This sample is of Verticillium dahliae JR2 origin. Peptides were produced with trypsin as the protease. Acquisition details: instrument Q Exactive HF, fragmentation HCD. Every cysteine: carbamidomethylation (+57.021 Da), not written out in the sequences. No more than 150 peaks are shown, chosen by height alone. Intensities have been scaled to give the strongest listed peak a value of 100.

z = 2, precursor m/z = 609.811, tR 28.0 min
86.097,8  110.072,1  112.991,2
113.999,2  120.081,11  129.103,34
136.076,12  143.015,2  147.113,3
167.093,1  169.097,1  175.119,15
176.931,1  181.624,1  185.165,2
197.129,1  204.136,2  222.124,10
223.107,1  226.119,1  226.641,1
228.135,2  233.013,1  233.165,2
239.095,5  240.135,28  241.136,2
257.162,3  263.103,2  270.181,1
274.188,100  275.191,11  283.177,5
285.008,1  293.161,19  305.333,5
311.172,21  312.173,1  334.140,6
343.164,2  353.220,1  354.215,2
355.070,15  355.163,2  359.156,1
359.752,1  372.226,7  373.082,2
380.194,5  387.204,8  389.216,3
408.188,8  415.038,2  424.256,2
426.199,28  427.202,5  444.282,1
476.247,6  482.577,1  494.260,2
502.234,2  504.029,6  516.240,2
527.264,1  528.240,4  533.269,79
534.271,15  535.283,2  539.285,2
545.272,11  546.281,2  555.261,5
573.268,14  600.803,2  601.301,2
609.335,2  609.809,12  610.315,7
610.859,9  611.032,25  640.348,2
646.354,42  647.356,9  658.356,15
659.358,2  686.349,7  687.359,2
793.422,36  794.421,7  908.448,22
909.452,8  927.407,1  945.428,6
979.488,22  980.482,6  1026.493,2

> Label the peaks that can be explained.
175.119	y1+ +R
274.188	y2+ +V
389.216	y3+ +D
476.247	y4+ +S
533.269	y5+ +G
646.354	y6+ +I
793.422	y7+ +F
908.448	y8+ +D
979.488	y9+ +A
240.135	b2+ +(-17.03)-QK
311.172	b3+ +A
426.199	b4+ +D
573.268	b5+ +F
686.349	b6+ +I
945.428	b9+ +GSD
257.162	y2-NH3+
516.240	y5-NH3+
222.124	b2-H2O+
223.107	b2-NH3+
293.161	b3-H2O+
408.188	b4-H2O+
555.261	b5-H2O+
1026.493	b10-H2O+
283.177	a3+
545.272	a5+
658.356	a6+
600.803	prec-H2O++
609.809	prec++
263.103	int. DF
334.140	int. ADF
359.156	int. GSDV
86.097	immonium L/I
120.081	immonium F
241.136	b2+ M+1
275.191	y2+ M+1
312.173	b3+ M+1
427.202	b4+ M+1
534.271	y5+ M+1
546.281	a5+ M+1
601.301	prec-H2O++ M+1
610.315	prec++ M+1
647.356	y6+ M+1
659.358	a6+ M+1
794.421	y7+ M+1
909.452	y8+ M+1

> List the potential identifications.
(-17.03)-QKADFIGSDVR (confident)

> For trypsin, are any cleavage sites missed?
Total missed: 1 (after K2).

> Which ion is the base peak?
The peak at m/z 274.188 is assigned to y2+, which represents the last 2 residues (VR), charge 1+.